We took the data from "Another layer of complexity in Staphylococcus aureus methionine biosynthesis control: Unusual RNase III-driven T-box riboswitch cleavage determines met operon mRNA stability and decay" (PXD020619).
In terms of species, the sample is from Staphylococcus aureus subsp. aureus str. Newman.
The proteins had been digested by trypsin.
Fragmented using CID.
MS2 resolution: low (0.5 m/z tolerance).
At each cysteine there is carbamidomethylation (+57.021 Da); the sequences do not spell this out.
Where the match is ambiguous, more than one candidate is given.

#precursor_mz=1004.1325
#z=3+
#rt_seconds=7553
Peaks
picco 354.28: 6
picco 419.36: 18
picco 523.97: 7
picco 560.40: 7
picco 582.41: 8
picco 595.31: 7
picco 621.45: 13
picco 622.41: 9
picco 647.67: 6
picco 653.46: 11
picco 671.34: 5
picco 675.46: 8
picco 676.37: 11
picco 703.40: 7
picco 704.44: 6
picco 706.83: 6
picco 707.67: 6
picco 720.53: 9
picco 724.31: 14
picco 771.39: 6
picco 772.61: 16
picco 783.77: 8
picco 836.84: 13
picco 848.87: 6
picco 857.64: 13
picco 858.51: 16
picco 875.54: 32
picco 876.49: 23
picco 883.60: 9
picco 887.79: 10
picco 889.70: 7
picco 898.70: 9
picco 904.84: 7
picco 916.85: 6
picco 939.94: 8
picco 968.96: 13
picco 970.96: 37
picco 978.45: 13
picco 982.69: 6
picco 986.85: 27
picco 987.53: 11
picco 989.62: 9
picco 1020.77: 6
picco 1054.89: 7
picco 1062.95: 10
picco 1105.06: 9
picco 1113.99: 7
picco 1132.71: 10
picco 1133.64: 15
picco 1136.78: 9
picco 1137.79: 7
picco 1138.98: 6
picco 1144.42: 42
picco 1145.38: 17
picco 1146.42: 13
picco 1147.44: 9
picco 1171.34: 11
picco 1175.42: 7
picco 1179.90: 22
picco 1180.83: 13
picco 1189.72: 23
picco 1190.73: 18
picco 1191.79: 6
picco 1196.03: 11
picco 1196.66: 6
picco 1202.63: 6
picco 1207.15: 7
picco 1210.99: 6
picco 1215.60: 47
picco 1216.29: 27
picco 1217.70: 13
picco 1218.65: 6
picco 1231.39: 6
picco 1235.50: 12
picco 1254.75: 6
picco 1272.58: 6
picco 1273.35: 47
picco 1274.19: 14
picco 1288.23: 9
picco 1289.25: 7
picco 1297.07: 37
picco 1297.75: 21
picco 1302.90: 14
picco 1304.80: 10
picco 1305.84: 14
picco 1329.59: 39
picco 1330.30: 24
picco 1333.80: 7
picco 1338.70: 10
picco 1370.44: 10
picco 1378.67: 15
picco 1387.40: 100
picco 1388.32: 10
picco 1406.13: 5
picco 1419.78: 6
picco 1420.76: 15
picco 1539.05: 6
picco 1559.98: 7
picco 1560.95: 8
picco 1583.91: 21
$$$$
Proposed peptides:
1. THDLDAAYQCYIEQLGFQHVSDFPR - 0.99
Chemical formula: C134H192N36O42S
Calculated monoisotopic mass: 3009.3716 Da
Explained intensity: 28%
Backbone bonds with an ion: 16 of 24
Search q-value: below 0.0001
Source protein: Bleomycin resistance protein (NWMN_2420, A0A0H3KF41)
Residues: 176-200
Taxon: Staphylococcus aureus
Observed mass: 3009.376 Da
Fragment matches: 354.28 (b3+), 419.36 (y3+), 582.41 (b5+), 595.31 (y10++), 621.45 (y5+), 653.46 (b6+), 720.53 (y6+), 724.31 (b7+), 771.39 (y13-H2O++), 836.84 (y14++), 857.64 (y7+), 939.94 (b16++), 1062.95 (y17++), 1132.71 (y9+), 1144.42 (y18++), 1175.42 (b10+), 1179.90 (y19++), 1189.72 (y10+), 1190.73 (y10+ M+1), 1196.03 (b20++), 1272.58 (y21++), 1297.07 (b22++), 1302.90 (y11+), 1329.59 (y22++), 1338.70 (b11+), 1370.44 (b23++)